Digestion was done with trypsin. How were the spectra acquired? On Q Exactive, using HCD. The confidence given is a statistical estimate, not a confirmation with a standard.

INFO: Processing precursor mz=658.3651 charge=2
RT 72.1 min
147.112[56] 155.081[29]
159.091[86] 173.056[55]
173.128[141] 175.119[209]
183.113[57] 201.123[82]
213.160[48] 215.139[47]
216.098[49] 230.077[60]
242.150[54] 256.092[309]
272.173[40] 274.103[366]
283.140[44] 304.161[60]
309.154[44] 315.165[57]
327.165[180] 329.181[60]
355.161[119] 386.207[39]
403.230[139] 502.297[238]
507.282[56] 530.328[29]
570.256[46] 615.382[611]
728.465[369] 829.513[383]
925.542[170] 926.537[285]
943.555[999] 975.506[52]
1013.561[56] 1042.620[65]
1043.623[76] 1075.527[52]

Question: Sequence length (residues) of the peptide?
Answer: The peptide has 12 residues.

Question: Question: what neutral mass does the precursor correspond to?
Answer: 1314.716 Da, which is the difference m/z − 1.00728 multiplied by 2.

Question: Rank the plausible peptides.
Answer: GDTVNTIIVVER 99%

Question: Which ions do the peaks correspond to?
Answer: y1 175.119, y2 304.161, y3 403.230, y4 502.297, y5 615.382, y6 728.465, y7 829.513, y8 943.555, y9 1042.620, b2 173.056, b3 274.103, y3-NH3 386.207, y8-H2O 925.542, y8-NH3 926.537, b3-H2O 256.092, b4-H2O 355.161, b6-H2O 570.256, internal TV-CO 173.128, internal TV-H2O 183.113, internal TV 201.123, internal IV 213.160, internal TI 215.139, internal NT 216.098, internal TVN 315.165, internal NTI 329.181, y9 13C 1043.623

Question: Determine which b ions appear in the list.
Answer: b2 and b3.

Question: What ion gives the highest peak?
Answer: Peak m/z 943.555 -> y8: the last 8 residues (NTIIVVER), charge 1+.